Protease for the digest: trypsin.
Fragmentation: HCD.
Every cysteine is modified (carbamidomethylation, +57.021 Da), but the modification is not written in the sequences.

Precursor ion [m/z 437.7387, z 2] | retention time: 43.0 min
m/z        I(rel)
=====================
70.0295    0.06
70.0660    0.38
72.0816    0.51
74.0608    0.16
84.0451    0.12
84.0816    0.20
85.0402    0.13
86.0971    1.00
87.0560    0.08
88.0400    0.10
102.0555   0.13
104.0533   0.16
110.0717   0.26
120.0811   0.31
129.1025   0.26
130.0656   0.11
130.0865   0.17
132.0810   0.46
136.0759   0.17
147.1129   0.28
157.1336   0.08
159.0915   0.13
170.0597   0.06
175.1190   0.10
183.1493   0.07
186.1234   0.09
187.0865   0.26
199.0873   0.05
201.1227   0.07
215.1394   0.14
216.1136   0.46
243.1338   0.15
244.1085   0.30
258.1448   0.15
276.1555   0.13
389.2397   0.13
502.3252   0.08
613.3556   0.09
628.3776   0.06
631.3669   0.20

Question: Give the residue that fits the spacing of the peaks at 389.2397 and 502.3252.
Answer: Subtraction gives 113.0855, which matches the residue mass of leucine or isoleucine (L/I) (113.0841).

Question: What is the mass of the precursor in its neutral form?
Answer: From (m/z − 1.00728) × 2 we get 873.463 Da.

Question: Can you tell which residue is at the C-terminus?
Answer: That is lysine (K).

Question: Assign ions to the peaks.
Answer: y1 +K 147.1129, y2 +E 276.1555, y3 +L 389.2397, y4 +I 502.3252, y5 +E 631.3669, b2 +GW 244.1085, y1-H2O 129.1025, y1-NH3 130.0865, y2-H2O 258.1448, y5-H2O 613.3556, a2 216.1136, Imm-E-H2O 84.0451, Imm-K-NH3 84.0816, Imm-L/I 86.0971, Imm-E 102.0555, Imm-W 159.0915

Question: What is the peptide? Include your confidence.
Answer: GWEILEK 99%